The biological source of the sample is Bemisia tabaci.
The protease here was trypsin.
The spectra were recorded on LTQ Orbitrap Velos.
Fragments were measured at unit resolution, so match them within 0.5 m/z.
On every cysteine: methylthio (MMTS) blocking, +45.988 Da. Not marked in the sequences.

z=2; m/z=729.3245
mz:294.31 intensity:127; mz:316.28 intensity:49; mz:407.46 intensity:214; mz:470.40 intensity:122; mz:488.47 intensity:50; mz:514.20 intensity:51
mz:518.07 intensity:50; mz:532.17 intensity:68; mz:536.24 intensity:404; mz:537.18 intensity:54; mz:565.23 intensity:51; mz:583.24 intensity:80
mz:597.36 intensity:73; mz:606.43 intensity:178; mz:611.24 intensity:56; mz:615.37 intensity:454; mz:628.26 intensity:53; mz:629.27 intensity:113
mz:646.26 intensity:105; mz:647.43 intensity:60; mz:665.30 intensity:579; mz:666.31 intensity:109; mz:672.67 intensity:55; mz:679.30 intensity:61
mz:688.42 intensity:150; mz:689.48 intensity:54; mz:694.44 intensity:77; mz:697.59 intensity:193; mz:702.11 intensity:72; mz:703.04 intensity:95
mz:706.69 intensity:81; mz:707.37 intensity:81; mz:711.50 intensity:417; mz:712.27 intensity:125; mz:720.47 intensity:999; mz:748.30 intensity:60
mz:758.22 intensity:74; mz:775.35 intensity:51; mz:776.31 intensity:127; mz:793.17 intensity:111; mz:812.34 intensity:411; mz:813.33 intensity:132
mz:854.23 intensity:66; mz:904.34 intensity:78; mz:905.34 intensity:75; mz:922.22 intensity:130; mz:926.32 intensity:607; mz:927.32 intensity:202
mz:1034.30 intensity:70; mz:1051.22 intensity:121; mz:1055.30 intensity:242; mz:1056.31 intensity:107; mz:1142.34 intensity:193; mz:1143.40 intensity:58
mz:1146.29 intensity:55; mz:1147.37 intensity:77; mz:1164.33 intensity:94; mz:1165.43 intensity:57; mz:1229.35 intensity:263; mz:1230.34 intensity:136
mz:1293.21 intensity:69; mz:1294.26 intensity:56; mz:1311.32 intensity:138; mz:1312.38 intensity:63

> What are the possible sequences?
1. LDSSENFEEIM(ox)K, very high

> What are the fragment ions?
514.20 -> b5-H2O | 518.07 -> y4-H2O | 532.17 -> b5 | 536.24 -> y4 | 537.18 -> y4 iso1 | 615.37 -> y10^2 | 628.26 -> b6-H2O | 646.26 -> b6 | 665.30 -> y5 | 666.31 -> y5 iso1 | 672.67 -> y11^2 | 720.47 -> parent-H2O^2 | 775.35 -> b7-H2O | 776.31 -> b7-NH3 | 793.17 -> b7 | 812.34 -> y6 | 813.33 -> y6 iso1 | 904.34 -> b8-H2O | 922.22 -> b8 | 926.32 -> y7 | 927.32 -> y7 iso1 | 1034.30 -> b9-NH3 | 1051.22 -> b9 | 1055.30 -> y8 | 1056.31 -> y8 iso1 | 1142.34 -> y9 | 1143.40 -> y9 iso1 | 1146.29 -> b10-H2O | 1147.37 -> b10-NH3 | 1164.33 -> b10 | 1165.43 -> b10 iso1 | 1229.35 -> y10 | 1230.34 -> y10 iso1 | 1311.32 -> b11 | 1312.38 -> b11 iso1

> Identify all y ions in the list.
y4, y5, y6, y7, y8, y9, y10 and y11.

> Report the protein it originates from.
Cytosolic fatty-acid binding proteins domain-containing protein (BEMITA_LOCUS4708, A0A9P0A8C8), residues 64 to 75.

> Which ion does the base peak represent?
That peak, m/z 720.47, is parent-H2O^2: the whole peptide after loss of water.